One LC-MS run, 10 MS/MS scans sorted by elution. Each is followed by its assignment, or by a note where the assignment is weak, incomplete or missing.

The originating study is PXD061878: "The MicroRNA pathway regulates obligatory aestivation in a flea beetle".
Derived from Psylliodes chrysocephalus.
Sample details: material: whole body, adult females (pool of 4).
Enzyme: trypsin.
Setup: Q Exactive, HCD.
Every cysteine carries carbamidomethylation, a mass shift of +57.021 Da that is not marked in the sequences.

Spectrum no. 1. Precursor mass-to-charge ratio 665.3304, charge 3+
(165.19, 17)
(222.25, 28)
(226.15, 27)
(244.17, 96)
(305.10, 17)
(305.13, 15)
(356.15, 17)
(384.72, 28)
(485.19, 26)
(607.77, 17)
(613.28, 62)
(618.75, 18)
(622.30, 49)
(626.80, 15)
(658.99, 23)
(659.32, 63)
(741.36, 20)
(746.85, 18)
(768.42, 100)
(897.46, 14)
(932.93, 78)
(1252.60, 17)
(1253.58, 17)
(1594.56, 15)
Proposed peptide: KPEEEKPEEEPAVEQPK selected as M+1 (very strong, 99%)
Modifications: none; Calculated mass: 1991.9688 Da
Peak annotations:
(165.19, 17) "none"
(222.25, 28) "none"
(226.15, 27) "b2"
(244.17, 96) "y2"
(305.10, 17) "none"
(305.13, 15) "none"
(356.15, 17) "none"
(384.72, 28) "y7(2+)"
(485.19, 26) "int(PEEE)"
(607.77, 17) "none"
(613.28, 62) "b5"
(618.75, 18) "none"
(622.30, 49) "y16(3+)"
(626.80, 15) "y11(2+)"
(658.99, 23) "precursor-H2O(3+)"
(659.32, 63) "precursor-NH3(3+)"
(741.36, 20) "b6"
(746.85, 18) "b13(2+)"
(768.42, 100) "y7"
(897.46, 14) "y8"
(932.93, 78) "y16(2+)"
(1252.60, 17) "y11"
(1253.58, 17) "none"
(1594.56, 15) "none"

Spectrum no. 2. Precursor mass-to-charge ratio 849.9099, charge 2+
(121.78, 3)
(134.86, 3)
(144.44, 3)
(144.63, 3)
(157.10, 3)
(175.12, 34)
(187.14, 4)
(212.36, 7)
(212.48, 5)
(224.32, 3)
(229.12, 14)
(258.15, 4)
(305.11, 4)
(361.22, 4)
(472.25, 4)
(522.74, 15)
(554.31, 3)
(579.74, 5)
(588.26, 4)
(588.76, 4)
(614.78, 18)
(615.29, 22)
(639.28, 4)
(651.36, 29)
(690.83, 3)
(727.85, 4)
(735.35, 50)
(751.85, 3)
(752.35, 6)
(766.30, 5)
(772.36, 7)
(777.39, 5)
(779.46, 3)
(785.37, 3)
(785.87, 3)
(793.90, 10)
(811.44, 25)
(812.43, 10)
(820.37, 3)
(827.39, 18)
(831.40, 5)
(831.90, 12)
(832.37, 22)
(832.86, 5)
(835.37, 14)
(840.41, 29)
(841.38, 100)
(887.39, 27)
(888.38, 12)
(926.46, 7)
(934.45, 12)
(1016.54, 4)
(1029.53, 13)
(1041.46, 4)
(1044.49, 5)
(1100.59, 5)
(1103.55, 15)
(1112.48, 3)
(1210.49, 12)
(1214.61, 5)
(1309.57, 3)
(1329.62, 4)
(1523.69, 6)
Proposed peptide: VEASNRDDTGTYTIR selected as M+1 (moderate, 80%)
Peak annotations:
(121.78, 3) "none"
(134.86, 3) "none"
(144.44, 3) "none"
(144.63, 3) "none"
(157.10, 3) "none"
(175.12, 34) "y1"
(187.14, 4) "none"
(212.36, 7) "none"
(212.48, 5) "none"
(224.32, 3) "none"
(229.12, 14) "b2"
(258.15, 4) "none"
(305.11, 4) "none"
(361.22, 4) "none"
(472.25, 4) "none"
(522.74, 15) "none"
(554.31, 3) "none"
(579.74, 5) "none"
(588.26, 4) "none"
(588.76, 4) "none"
(614.78, 18) "none"
(615.29, 22) "none"
(639.28, 4) "none"
(651.36, 29) "none"
(690.83, 3) "y12-H2O(2+)"
(727.85, 4) "none"
(735.35, 50) "y13(2+)"
(751.85, 3) "none"
(752.35, 6) "none"
(766.30, 5) "none"
(772.36, 7) "b7"
(777.39, 5) "none"
(779.46, 3) "none"
(785.37, 3) "none"
(785.87, 3) "none"
(793.90, 10) "none"
(811.44, 25) "y7"
(812.43, 10) "none"
(820.37, 3) "none"
(827.39, 18) "none"
(831.40, 5) "none"
(831.90, 12) "none"
(832.37, 22) "none"
(832.86, 5) "none"
(835.37, 14) "none"
(840.41, 29) "precursor-H2O(2+)"
(841.38, 100) "none"
(887.39, 27) "b8"
(888.38, 12) "none"
(926.46, 7) "y8"
(934.45, 12) "none"
(1016.54, 4) "none"
(1029.53, 13) "none"
(1041.46, 4) "none"
(1044.49, 5) "none"
(1100.59, 5) "none"
(1103.55, 15) "none"
(1112.48, 3) "none"
(1210.49, 12) "none"
(1214.61, 5) "none"
(1309.57, 3) "b12"
(1329.62, 4) "none"
(1523.69, 6) "b14"

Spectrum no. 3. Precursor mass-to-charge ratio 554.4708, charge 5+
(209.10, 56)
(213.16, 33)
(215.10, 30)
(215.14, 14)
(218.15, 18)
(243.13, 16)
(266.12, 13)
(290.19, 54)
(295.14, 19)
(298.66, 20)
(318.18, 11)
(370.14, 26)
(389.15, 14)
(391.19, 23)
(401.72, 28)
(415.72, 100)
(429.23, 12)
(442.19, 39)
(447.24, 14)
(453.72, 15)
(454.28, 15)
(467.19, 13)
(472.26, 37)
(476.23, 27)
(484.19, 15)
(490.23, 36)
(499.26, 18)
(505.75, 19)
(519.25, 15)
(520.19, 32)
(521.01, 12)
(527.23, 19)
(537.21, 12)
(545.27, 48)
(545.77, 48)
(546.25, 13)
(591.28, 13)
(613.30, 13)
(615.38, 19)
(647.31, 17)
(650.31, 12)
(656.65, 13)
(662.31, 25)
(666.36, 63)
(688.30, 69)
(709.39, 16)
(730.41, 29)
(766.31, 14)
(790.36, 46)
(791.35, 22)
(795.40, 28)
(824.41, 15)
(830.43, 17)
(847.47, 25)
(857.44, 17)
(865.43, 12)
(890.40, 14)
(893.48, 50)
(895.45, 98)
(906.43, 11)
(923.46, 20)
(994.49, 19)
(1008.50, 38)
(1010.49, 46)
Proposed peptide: GRDFPDIEDKDNWHGKPLGAQSER selected as M+1 (strong, 90%)
Modifications: none; Calculated mass: 2766.3110 Da
Peak annotations:
(209.10, 56) "none"
(213.16, 33) "none"
(215.10, 30) "none"
(215.14, 14) "none"
(218.15, 18) "none"
(243.13, 16) "none"
(266.12, 13) "none"
(290.19, 54) "none"
(295.14, 19) "none"
(298.66, 20) "none"
(318.18, 11) "none"
(370.14, 26) "none"
(389.15, 14) "none"
(391.19, 23) "y3"
(401.72, 28) "none"
(415.72, 100) "none"
(429.23, 12) "y8(2+)"
(442.19, 39) "none"
(447.24, 14) "none"
(453.72, 15) "none"
(454.28, 15) "none"
(467.19, 13) "none"
(472.26, 37) "none"
(476.23, 27) "b4"
(484.19, 15) "none"
(490.23, 36) "none"
(499.26, 18) "none"
(505.75, 19) "none"
(519.25, 15) "y4"
(520.19, 32) "none"
(521.01, 12) "none"
(527.23, 19) "none"
(537.21, 12) "none"
(545.27, 48) "none"
(545.77, 48) "none"
(546.25, 13) "none"
(591.28, 13) "none"
(613.30, 13) "y16(3+)"
(615.38, 19) "none"
(647.31, 17) "y6"
(650.31, 12) "none"
(656.65, 13) "none"
(662.31, 25) "none"
(666.36, 63) "none"
(688.30, 69) "b6"
(709.39, 16) "none"
(730.41, 29) "none"
(766.31, 14) "none"
(790.36, 46) "none"
(791.35, 22) "none"
(795.40, 28) "none"
(824.41, 15) "none"
(830.43, 17) "none"
(847.47, 25) "none"
(857.44, 17) "y8"
(865.43, 12) "none"
(890.40, 14) "none"
(893.48, 50) "none"
(895.45, 98) "none"
(906.43, 11) "none"
(923.46, 20) "none"
(994.49, 19) "none"
(1008.50, 38) "none"
(1010.49, 46) "none"

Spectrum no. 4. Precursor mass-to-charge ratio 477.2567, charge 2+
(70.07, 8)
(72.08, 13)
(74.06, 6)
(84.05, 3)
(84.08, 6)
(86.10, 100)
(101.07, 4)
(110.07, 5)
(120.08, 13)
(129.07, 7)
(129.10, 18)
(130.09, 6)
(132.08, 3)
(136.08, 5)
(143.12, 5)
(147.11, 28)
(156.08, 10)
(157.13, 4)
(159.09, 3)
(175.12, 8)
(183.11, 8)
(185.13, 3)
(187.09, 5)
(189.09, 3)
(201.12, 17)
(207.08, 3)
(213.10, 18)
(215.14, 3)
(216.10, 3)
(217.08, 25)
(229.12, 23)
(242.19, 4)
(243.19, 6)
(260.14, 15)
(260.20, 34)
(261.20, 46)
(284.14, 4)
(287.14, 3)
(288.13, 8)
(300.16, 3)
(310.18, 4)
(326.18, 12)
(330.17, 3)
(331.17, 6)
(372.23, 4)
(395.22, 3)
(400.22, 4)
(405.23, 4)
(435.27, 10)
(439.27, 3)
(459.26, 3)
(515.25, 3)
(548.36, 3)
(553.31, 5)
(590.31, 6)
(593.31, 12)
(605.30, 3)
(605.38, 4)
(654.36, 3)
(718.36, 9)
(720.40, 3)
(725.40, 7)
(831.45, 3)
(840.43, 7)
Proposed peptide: IDATNIIGH (very strong, 99%)
Modifications: none; Calculated mass: 952.4978 Da; Cleavage: one end was not made by the enzyme
Peak annotations:
(70.07, 8) "none"
(72.08, 13) "none"
(74.06, 6) "immonium T"
(84.05, 3) "none"
(84.08, 6) "none"
(86.10, 100) "immonium L/I"
(101.07, 4) "none"
(110.07, 5) "immonium H"
(120.08, 13) "none"
(129.07, 7) "none"
(129.10, 18) "none"
(130.09, 6) "none"
(132.08, 3) "none"
(136.08, 5) "none"
(143.12, 5) "none"
(147.11, 28) "none"
(156.08, 10) "y1"
(157.13, 4) "none"
(159.09, 3) "none"
(175.12, 8) "none"
(183.11, 8) "none"
(185.13, 3) "none"
(187.09, 5) "none"
(189.09, 3) "none"
(201.12, 17) "a2"
(207.08, 3) "none"
(213.10, 18) "y2"
(215.14, 3) "none"
(216.10, 3) "none"
(217.08, 25) "none"
(229.12, 23) "b2"
(242.19, 4) "none"
(243.19, 6) "none"
(260.14, 15) "none"
(260.20, 34) "none"
(261.20, 46) "none"
(284.14, 4) "none"
(287.14, 3) "int(ATN)"
(288.13, 8) "none"
(300.16, 3) "b3"
(310.18, 4) "none"
(326.18, 12) "y3"
(330.17, 3) "none"
(331.17, 6) "none"
(372.23, 4) "none"
(395.22, 3) "none"
(400.22, 4) "int(ATNI)"
(405.23, 4) "none"
(435.27, 10) "none"
(439.27, 3) "y4"
(459.26, 3) "none"
(515.25, 3) "b5"
(548.36, 3) "none"
(553.31, 5) "y5"
(590.31, 6) "none"
(593.31, 12) "none"
(605.30, 3) "none"
(605.38, 4) "none"
(654.36, 3) "y6"
(718.36, 9) "none"
(720.40, 3) "none"
(725.40, 7) "y7"
(831.45, 3) "none"
(840.43, 7) "y8"

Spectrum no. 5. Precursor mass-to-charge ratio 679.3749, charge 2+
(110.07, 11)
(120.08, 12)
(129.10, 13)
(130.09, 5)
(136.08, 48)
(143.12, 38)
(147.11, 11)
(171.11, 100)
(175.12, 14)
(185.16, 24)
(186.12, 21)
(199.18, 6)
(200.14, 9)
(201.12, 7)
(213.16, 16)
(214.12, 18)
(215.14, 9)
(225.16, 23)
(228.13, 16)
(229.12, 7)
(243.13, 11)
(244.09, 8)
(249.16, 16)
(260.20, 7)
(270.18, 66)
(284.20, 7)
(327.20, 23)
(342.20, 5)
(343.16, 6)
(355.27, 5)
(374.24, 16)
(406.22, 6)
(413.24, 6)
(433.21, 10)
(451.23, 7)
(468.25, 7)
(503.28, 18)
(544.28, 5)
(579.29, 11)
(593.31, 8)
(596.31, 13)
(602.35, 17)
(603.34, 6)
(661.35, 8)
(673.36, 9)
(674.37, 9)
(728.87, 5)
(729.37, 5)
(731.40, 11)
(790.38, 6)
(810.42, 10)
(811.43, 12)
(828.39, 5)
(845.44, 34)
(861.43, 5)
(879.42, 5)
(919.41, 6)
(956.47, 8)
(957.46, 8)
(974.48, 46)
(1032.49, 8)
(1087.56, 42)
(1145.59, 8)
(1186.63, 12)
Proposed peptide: VAVLENEVENLK selected as M+1 (very strong, 99%)
Modifications: none; Calculated mass: 1355.7296 Da
Peak annotations:
(110.07, 11) "none"
(120.08, 12) "none"
(129.10, 13) "y1-H2O"
(130.09, 5) "y1-NH3"
(136.08, 48) "none"
(143.12, 38) "a2"
(147.11, 11) "y1"
(171.11, 100) "b2"
(175.12, 14) "none"
(185.16, 24) "int(VL-CO)"
(186.12, 21) "none"
(199.18, 6) "none"
(200.14, 9) "int(NL-CO)"
(201.12, 7) "none"
(213.16, 16) "int(VL)"
(214.12, 18) "none"
(215.14, 9) "int(LE-CO)"
(225.16, 23) "none"
(228.13, 16) "int(NL)"
(229.12, 7) "none"
(243.13, 11) "int(LE)"
(244.09, 8) "int(EN)"
(249.16, 16) "none"
(260.20, 7) "y2"
(270.18, 66) "b3"
(284.20, 7) "int(AVL)"
(327.20, 23) "none"
(342.20, 5) "int(VLE)"
(343.16, 6) "int(NEV)"
(355.27, 5) "none"
(374.24, 16) "y3"
(406.22, 6) "none"
(413.24, 6) "int(AVLE)"
(433.21, 10) "none"
(451.23, 7) "none"
(468.25, 7) "none"
(503.28, 18) "y4"
(544.28, 5) "y9(2+)"
(579.29, 11) "none"
(593.31, 8) "none"
(596.31, 13) "none"
(602.35, 17) "y5"
(603.34, 6) "none"
(661.35, 8) "none"
(673.36, 9) "none"
(674.37, 9) "none"
(728.87, 5) "none"
(729.37, 5) "none"
(731.40, 11) "y6"
(790.38, 6) "none"
(810.42, 10) "none"
(811.43, 12) "none"
(828.39, 5) "none"
(845.44, 34) "y7"
(861.43, 5) "none"
(879.42, 5) "none"
(919.41, 6) "none"
(956.47, 8) "y8-H2O"
(957.46, 8) "none"
(974.48, 46) "y8"
(1032.49, 8) "none"
(1087.56, 42) "y9"
(1145.59, 8) "none"
(1186.63, 12) "y10"

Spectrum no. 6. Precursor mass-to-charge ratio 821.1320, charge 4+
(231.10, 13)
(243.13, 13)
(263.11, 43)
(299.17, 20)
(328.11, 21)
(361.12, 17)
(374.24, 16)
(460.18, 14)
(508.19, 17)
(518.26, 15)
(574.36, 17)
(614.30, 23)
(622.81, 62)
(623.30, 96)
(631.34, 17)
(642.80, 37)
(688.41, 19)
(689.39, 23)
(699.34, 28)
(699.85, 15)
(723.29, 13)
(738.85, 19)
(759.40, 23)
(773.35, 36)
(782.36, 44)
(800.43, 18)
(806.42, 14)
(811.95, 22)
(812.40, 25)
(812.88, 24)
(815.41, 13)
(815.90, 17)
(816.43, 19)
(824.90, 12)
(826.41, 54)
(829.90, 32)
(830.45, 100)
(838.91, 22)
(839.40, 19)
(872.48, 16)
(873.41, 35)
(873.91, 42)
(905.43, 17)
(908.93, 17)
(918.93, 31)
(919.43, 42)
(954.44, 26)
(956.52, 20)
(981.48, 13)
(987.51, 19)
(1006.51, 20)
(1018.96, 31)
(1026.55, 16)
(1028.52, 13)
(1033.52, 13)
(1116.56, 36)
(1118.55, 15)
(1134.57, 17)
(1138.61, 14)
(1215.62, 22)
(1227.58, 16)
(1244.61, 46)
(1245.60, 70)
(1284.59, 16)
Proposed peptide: AVQLNFHDGHLEDSICAEPDDTQN[Deamidated]SLNIK (moderate, 65%); else AVQLNFHDGHLEDSICAEPDDTQ[Deamidated]NSLNIK (very weak, 20%)
Too few site-determining ions to place the modification firmly.
Peak annotations (first sequence):
(231.10, 13) "none"
(243.13, 13) "none"
(263.11, 43) "none"
(299.17, 20) "b3"
(328.11, 21) "int(PDD)"
(361.12, 17) "int(CAE)"
(374.24, 16) "y3"
(460.18, 14) "none"
(508.19, 17) "none"
(518.26, 15) "none"
(574.36, 17) "y5"
(614.30, 23) "y11-H2O(2+)"
(622.81, 62) "none"
(623.30, 96) "y11(2+)"
(631.34, 17) "none"
(642.80, 37) "none"
(688.41, 19) "none"
(689.39, 23) "y6"
(699.34, 28) "none"
(699.85, 15) "none"
(723.29, 13) "none"
(738.85, 19) "b13(2+)"
(759.40, 23) "none"
(773.35, 36) "b14-H2O(2+)"
(782.36, 44) "b14(2+)"
(800.43, 18) "y7-NH3"
(806.42, 14) "none"
(811.95, 22) "none"
(812.40, 25) "none"
(812.88, 24) "none"
(815.41, 13) "none"
(815.90, 17) "none"
(816.43, 19) "none"
(824.90, 12) "none"
(826.41, 54) "none"
(829.90, 32) "b15-H2O(2+)"
(830.45, 100) "none"
(838.91, 22) "b15(2+)"
(839.40, 19) "none"
(872.48, 16) "none"
(873.41, 35) "none"
(873.91, 42) "none"
(905.43, 17) "none"
(908.93, 17) "none"
(918.93, 31) "b16(2+)"
(919.43, 42) "b16(2+)+i"
(954.44, 26) "b17(2+)"
(956.52, 20) "none"
(981.48, 13) "none"
(987.51, 19) "none"
(1006.51, 20) "none"
(1018.96, 31) "b18(2+)"
(1026.55, 16) "none"
(1028.52, 13) "none"
(1033.52, 13) "y9"
(1116.56, 36) "none"
(1118.55, 15) "none"
(1134.57, 17) "none"
(1138.61, 14) "none"
(1215.62, 22) "none"
(1227.58, 16) "y11-H2O"
(1244.61, 46) "none"
(1245.60, 70) "y11"
(1284.59, 16) "none"

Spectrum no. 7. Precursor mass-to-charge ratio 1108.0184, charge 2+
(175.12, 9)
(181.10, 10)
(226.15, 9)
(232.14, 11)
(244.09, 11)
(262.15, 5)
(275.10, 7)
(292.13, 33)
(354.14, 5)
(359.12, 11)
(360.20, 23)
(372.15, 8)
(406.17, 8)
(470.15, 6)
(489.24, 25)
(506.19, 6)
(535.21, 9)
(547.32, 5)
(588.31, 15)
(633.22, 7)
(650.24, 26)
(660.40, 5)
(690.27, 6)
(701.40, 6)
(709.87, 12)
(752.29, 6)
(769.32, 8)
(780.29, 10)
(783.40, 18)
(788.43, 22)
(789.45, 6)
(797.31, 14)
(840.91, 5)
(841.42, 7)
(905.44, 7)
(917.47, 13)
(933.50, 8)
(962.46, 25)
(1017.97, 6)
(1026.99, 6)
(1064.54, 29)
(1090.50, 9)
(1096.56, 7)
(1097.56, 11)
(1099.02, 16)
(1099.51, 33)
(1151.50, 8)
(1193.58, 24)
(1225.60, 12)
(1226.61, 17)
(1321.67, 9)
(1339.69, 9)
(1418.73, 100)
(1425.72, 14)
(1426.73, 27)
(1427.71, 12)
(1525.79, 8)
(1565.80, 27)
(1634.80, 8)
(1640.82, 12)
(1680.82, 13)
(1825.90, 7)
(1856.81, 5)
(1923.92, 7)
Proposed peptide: not identified

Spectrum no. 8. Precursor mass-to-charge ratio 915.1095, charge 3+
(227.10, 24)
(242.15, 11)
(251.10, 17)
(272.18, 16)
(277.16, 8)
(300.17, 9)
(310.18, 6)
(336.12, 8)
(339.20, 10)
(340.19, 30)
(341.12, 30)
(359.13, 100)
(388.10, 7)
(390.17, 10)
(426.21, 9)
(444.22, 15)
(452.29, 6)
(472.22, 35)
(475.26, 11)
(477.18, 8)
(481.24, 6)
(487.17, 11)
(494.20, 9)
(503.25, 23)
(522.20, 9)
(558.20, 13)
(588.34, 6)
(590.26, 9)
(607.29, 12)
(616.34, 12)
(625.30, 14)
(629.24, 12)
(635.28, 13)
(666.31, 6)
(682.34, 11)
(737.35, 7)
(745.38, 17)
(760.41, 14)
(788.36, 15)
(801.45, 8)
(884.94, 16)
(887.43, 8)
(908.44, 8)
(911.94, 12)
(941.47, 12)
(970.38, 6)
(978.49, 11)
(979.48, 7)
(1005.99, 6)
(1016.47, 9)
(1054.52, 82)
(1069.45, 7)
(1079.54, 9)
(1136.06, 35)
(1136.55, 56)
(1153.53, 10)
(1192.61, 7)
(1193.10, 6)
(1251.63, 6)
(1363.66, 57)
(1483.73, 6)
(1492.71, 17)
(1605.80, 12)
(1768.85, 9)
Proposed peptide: GDWIYPEIYLEPLHEVYGSGNYK selected as M+1 (very strong, 99%)
Modifications: none; Calculated mass: 2741.3013 Da
Peak annotations:
(227.10, 24) "int(PE)"
(242.15, 11) "none"
(251.10, 17) "none"
(272.18, 16) "int(WI-CO)"
(277.16, 8) "int(IY)"
(300.17, 9) "int(WI)"
(310.18, 6) "y2"
(336.12, 8) "none"
(339.20, 10) "none"
(340.19, 30) "int(PEI)"
(341.12, 30) "b3-H2O"
(359.13, 100) "b3"
(388.10, 7) "none"
(390.17, 10) "int(YPE)"
(426.21, 9) "none"
(444.22, 15) "a4"
(452.29, 6) "none"
(472.22, 35) "b4"
(475.26, 11) "none"
(477.18, 8) "none"
(481.24, 6) "y4"
(487.17, 11) "none"
(494.20, 9) "none"
(503.25, 23) "int(IYPE)"
(522.20, 9) "none"
(558.20, 13) "none"
(588.34, 6) "none"
(590.26, 9) "none"
(607.29, 12) "y6-H2O"
(616.34, 12) "int(PEIYL)"
(625.30, 14) "y6"
(629.24, 12) "none"
(635.28, 13) "b5"
(666.31, 6) "none"
(682.34, 11) "y12(2+)"
(737.35, 7) "none"
(745.38, 17) "int(PEIYLE)"
(760.41, 14) "none"
(788.36, 15) "y7"
(801.45, 8) "none"
(884.94, 16) "y15(2+)"
(887.43, 8) "y8"
(908.44, 8) "none"
(911.94, 12) "none"
(941.47, 12) "y16(2+)"
(970.38, 6) "none"
(978.49, 11) "none"
(979.48, 7) "none"
(1005.99, 6) "y17(2+)"
(1016.47, 9) "y9"
(1054.52, 82) "y18(2+)"
(1069.45, 7) "none"
(1079.54, 9) "none"
(1136.06, 35) "y19(2+)"
(1136.55, 56) "none"
(1153.53, 10) "y10"
(1192.61, 7) "y20(2+)"
(1193.10, 6) "none"
(1251.63, 6) "none"
(1363.66, 57) "y12"
(1483.73, 6) "none"
(1492.71, 17) "y13"
(1605.80, 12) "y14"
(1768.85, 9) "y15"

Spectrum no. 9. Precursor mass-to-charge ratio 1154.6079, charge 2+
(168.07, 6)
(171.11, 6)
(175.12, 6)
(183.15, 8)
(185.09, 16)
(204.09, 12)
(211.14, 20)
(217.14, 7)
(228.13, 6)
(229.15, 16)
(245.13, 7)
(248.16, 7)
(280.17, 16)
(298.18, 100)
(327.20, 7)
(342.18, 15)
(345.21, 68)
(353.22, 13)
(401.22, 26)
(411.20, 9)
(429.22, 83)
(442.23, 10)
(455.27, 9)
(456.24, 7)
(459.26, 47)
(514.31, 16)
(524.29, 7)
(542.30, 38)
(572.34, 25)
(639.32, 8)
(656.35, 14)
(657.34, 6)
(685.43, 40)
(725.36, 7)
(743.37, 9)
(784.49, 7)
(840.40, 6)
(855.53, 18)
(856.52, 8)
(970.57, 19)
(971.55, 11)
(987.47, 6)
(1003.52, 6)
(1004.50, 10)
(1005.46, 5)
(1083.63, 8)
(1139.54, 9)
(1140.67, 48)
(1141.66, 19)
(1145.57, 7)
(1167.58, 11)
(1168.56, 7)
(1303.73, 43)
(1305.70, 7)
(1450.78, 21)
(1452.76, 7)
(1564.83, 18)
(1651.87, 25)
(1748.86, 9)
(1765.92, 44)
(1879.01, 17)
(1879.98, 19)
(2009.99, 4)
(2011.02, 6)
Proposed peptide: SPLMINSNFYGIDAVLLNPTK selected as M+1 (very strong, 99%)
Modifications: none; Calculated mass: 2306.1981 Da
Peak annotations:
(168.07, 6) "none"
(171.11, 6) "int(GI)"
(175.12, 6) "none"
(183.15, 8) "int(PL-CO)"
(185.09, 16) "b2"
(204.09, 12) "none"
(211.14, 20) "int(PL)"
(217.14, 7) "int(LM-CO)"
(228.13, 6) "int(IN)"
(229.15, 16) "none"
(245.13, 7) "int(LM)"
(248.16, 7) "y2"
(280.17, 16) "b3-H2O"
(298.18, 100) "b3"
(327.20, 7) "y3-H2O"
(342.18, 15) "int(PLM)"
(345.21, 68) "y3"
(353.22, 13) "none"
(401.22, 26) "a4"
(411.20, 9) "b4-H2O"
(429.22, 83) "b4"
(442.23, 10) "y4-NH3"
(455.27, 9) "int(PLMI)"
(456.24, 7) "none"
(459.26, 47) "y4"
(514.31, 16) "a5"
(524.29, 7) "b5-H2O"
(542.30, 38) "b5"
(572.34, 25) "y5"
(639.32, 8) "b6-NH3"
(656.35, 14) "b6"
(657.34, 6) "none"
(685.43, 40) "y6"
(725.36, 7) "b7-H2O"
(743.37, 9) "b7"
(784.49, 7) "y7"
(840.40, 6) "b8-NH3"
(855.53, 18) "y8"
(856.52, 8) "none"
(970.57, 19) "y9"
(971.55, 11) "none"
(987.47, 6) "b9-NH3"
(1003.52, 6) "none"
(1004.50, 10) "b9"
(1005.46, 5) "none"
(1083.63, 8) "y10"
(1139.54, 9) "none"
(1140.67, 48) "y11"
(1141.66, 19) "none"
(1145.57, 7) "none"
(1167.58, 11) "none"
(1168.56, 7) "none"
(1303.73, 43) "y12"
(1305.70, 7) "none"
(1450.78, 21) "y13"
(1452.76, 7) "none"
(1564.83, 18) "y14"
(1651.87, 25) "y15"
(1748.86, 9) "none"
(1765.92, 44) "y16"
(1879.01, 17) "y17"
(1879.98, 19) "none"
(2009.99, 4) "none"
(2011.02, 6) "none"

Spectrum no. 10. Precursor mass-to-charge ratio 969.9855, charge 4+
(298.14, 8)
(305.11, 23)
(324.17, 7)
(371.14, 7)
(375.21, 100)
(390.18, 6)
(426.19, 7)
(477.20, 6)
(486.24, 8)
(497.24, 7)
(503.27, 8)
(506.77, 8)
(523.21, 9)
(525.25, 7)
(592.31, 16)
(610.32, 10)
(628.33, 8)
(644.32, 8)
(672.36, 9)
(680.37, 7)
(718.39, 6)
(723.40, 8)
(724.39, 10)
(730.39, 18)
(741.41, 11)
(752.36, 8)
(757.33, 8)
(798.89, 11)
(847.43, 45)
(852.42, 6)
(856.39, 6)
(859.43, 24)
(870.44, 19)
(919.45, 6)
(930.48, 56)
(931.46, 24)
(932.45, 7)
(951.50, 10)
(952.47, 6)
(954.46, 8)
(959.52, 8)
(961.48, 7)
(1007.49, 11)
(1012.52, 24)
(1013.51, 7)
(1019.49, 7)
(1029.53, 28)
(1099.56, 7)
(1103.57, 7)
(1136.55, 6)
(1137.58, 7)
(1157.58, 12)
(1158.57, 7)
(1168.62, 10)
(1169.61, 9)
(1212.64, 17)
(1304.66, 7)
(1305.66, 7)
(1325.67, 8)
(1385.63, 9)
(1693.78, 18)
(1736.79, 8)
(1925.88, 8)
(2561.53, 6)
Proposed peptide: ENGLTLIEVAEGVGVEDILSTTGCNFQVAENLQPMK selected as M+1 (strong, 90%)
Modifications: only the fixed ones; Calculated mass: 3874.8969 Da
Peak annotations:
(298.14, 8) "none"
(305.11, 23) "none"
(324.17, 7) "none"
(371.14, 7) "none"
(375.21, 100) "y3"
(390.18, 6) "int(NFQ)"
(426.19, 7) "none"
(477.20, 6) "none"
(486.24, 8) "y4-NH3"
(497.24, 7) "b5-H2O"
(503.27, 8) "y4"
(506.77, 8) "y9-NH3(2+)"
(523.21, 9) "none"
(525.25, 7) "none"
(592.31, 16) "none"
(610.32, 10) "b6-H2O"
(628.33, 8) "b6"
(644.32, 8) "y11-NH3(2+)"
(672.36, 9) "none"
(680.37, 7) "none"
(718.39, 6) "none"
(723.40, 8) "b7-H2O"
(724.39, 10) "b7-NH3"
(730.39, 18) "y6"
(741.41, 11) "b7"
(752.36, 8) "none"
(757.33, 8) "none"
(798.89, 11) "none"
(847.43, 45) "none"
(852.42, 6) "none"
(856.39, 6) "none"
(859.43, 24) "y7"
(870.44, 19) "none"
(919.45, 6) "y16(2+)"
(930.48, 56) "y8"
(931.46, 24) "none"
(932.45, 7) "none"
(951.50, 10) "b9-H2O"
(952.47, 6) "none"
(954.46, 8) "none"
(959.52, 8) "none"
(961.48, 7) "none"
(1007.49, 11) "none"
(1012.52, 24) "y9-NH3"
(1013.51, 7) "none"
(1019.49, 7) "y18(2+)"
(1029.53, 28) "y9"
(1099.56, 7) "none"
(1103.57, 7) "none"
(1136.55, 6) "none"
(1137.58, 7) "none"
(1157.58, 12) "y10"
(1158.57, 7) "none"
(1168.62, 10) "none"
(1169.61, 9) "b11"
(1212.64, 17) "none"
(1304.66, 7) "y11"
(1305.66, 7) "y11+i"
(1325.67, 8) "y24(2+)"
(1385.63, 9) "none"
(1693.78, 18) "none"
(1736.79, 8) "y15"
(1925.88, 8) "none"
(2561.53, 6) "none"